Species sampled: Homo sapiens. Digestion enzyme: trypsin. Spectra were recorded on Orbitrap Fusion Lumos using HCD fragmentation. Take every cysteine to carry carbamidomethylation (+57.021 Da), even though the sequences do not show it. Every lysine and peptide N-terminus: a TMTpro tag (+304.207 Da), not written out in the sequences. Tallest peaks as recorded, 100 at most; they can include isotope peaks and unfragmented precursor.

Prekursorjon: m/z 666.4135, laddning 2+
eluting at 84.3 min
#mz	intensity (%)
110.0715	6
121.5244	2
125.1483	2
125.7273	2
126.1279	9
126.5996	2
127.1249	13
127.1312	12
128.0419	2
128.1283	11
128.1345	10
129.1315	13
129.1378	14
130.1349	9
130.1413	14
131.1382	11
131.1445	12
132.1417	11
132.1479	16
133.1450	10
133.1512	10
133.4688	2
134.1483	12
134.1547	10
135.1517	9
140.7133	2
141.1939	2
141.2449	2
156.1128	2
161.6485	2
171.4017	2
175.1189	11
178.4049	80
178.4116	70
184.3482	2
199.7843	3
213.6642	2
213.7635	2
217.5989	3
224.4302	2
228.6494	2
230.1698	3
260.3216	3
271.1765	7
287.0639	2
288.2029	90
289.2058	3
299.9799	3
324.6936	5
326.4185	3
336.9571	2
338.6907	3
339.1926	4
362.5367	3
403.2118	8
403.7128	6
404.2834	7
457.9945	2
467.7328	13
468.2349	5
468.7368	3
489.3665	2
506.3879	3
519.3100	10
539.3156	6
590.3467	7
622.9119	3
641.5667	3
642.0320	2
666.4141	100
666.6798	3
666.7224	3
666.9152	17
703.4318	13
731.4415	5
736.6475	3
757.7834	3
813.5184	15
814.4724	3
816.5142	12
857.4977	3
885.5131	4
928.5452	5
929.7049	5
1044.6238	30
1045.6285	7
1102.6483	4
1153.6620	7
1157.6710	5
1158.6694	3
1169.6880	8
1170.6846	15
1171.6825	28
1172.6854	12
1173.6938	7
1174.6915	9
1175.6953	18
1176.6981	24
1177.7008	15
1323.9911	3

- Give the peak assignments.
  y1 +R 175.1189, y2 +L 288.2029, y7 813.5184, y8 +D 928.5452, b1 +V 404.2834, b2 +D 519.3100, b3 +A 590.3467, b4 +L 703.4318, b5 +L 816.5142, b7 +LD 1044.6238, y2-NH3 271.1765, prec^2 666.4141, reporter 126.1279, reporter 127.1249, reporter 127.1312, reporter 128.1283, reporter 128.1345, reporter 129.1315, reporter 129.1378, reporter 130.1349, reporter 130.1413, reporter 131.1382, reporter 131.1445, reporter 132.1417, reporter 132.1479, reporter 133.1450, reporter 133.1512, reporter 134.1483, reporter 134.1547, reporter 135.1517, y2+i 289.2058, prec^2+i 666.9152, b7+i 1045.6285

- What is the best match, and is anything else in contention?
  VDALLLDLR 99%

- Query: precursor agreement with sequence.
  -1.5 ppm, based on a calculated m/z of 666.4145.

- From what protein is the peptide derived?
  Mediator of RNA polymerase II transcription subunit 6 (MED6, O75586), residues 177 to 185.

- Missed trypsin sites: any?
  None were missed.

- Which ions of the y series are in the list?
  y1, y2, y7 and y8.